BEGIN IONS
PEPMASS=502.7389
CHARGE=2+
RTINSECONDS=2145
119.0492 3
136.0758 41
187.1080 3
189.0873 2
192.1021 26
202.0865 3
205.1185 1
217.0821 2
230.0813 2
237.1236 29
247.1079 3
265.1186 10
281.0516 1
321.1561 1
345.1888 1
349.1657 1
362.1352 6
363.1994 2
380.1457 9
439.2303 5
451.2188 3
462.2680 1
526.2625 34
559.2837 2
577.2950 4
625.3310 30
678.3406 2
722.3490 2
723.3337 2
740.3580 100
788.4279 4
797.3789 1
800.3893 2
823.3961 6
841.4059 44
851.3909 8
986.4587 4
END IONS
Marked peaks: 439.23 [y3]; 526.26 [y4]; 625.33 [y5]; 740.36 [y6]; 841.41 [y7]; 265.12 [b2]; 380.15 [b3]; 823.40 [b7]; 321.16 [y2-NH3]; 722.35 [y6-H2O]; 723.33 [y6-NH3]; 247.11 [b2-H2O]; 362.14 [b3-H2O]; 237.12 [a2]; 187.11 [int. VS]; 189.09 [int. ST]; 217.08 [int. TD]; 345.19 [int. STR]; 136.08 [Y immonium]
Candidate sequences:
1. YTDVSTRY (95%)
Modified residues: none; Molecular formula: C44H65N11O16; Precursor error: +2.2 ppm; Explained intensity: 82%; Cleavages seen: 6 of 7; Protein match: Thioredoxin-related transmembrane protein 2 (TMX2, Q9Y320); Position in protein: 199-206; Residues whose order the peaks leave open: T6-R7

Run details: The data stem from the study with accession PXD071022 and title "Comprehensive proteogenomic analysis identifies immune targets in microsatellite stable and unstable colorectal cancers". The sample was sourced from Homo sapiens. Recorded for this sample: material: primary tumor tissue (large intestine); clinical group: mucinous adenocarcinoma; extract: HLA class I peptides (W6/32 immunoprecipitation). No protease step here; the peptides were measured undigested. Instrument = Orbitrap Ascend.